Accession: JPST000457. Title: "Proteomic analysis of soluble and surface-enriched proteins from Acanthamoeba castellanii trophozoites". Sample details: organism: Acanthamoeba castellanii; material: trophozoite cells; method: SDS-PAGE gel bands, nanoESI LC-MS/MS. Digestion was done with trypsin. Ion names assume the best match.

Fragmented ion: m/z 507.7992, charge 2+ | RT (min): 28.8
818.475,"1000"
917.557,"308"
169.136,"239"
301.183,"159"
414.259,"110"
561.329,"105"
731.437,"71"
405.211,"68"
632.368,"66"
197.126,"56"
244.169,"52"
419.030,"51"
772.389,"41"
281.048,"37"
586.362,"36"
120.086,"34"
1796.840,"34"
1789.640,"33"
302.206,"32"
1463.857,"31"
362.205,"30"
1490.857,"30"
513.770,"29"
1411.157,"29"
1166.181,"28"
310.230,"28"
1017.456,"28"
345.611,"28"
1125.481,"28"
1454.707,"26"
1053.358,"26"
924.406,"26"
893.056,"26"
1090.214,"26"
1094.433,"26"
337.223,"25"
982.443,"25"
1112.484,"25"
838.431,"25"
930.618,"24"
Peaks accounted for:
244.169  y2 +PK
301.183  y3 +G
414.259  y4 +L
561.329  y5 +F
632.368  y6 +A
731.437  y7 +V
818.475  y8 +S
917.557  y9 +V
197.126  b2 +PV
169.136  a2
405.211  int. SVAF
Top candidate: PVSVAFLGPK
Conf.: very high, 99%
Next best: -
Modifications: none | Chemical formula: C49H79N11O12 | Precursor mass error: -7.0 ppm | Matched intensity: 72% | Cleavages seen: 8 of 9 | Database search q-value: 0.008 | Residues whose order the peaks leave open: P9-K10